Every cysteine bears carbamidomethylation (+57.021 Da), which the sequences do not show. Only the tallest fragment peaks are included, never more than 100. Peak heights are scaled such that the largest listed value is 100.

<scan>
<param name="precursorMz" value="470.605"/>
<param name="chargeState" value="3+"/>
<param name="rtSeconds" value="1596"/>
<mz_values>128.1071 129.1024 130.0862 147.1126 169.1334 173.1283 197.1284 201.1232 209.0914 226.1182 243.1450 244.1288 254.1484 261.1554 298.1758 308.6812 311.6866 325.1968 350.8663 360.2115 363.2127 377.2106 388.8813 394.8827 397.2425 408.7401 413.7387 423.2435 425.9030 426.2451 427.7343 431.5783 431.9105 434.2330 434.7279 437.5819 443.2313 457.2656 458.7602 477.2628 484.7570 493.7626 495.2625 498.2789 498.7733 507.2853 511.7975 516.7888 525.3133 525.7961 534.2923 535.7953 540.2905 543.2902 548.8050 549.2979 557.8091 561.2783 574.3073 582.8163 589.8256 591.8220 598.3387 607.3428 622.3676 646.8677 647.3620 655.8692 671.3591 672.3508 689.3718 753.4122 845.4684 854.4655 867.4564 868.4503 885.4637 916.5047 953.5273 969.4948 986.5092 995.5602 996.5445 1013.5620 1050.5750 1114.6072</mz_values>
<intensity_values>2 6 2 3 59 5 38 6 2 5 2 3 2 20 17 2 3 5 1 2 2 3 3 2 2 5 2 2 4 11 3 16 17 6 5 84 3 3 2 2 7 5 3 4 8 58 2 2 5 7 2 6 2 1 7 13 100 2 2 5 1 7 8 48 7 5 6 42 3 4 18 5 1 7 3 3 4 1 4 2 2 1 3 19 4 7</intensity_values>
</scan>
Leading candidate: VPVTPARPPPHNK 0.99
Monoisotopic mass: 1408.7939 Da
Share of listed intensity explained: 76%
Organism: Homo sapiens
Observed mass: 1408.793 Da
Order not fixed by the main ion series: P10-H11
Explained peaks:
ion	m/z
y1-18	129.10
y1-17	130.09
y1	147.11
a2	169.13
internal VT-28	173.13
b2	197.13
internal VT	201.12
y2-18	243.15
y2-17	244.13
y2	261.16
internal PVT	298.18
internal PAR	325.20
b4	397.24
y7^2+	423.24
internal TPAR	426.25
y12^3+	437.58
y8^2+	458.76
y4	495.26
y9-17^2+	498.77
y9^2+	507.29
y10-18^2+	548.81
y10-17^2+	549.30
y10^2+	557.81
y11-18^2+	598.34
y11^2+	607.34
internal PVTPAR	622.37
y12-18^2+	646.87
y12-17^2+	647.36
y12^2+	655.87
y6-17	672.35
y6	689.37
y7	845.47
y8	916.50
b10-17	995.56
y9-17	996.54
y9	1013.56
y10	1114.61

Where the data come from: This one is from Homo sapiens. Peptide fragmentation: HCD.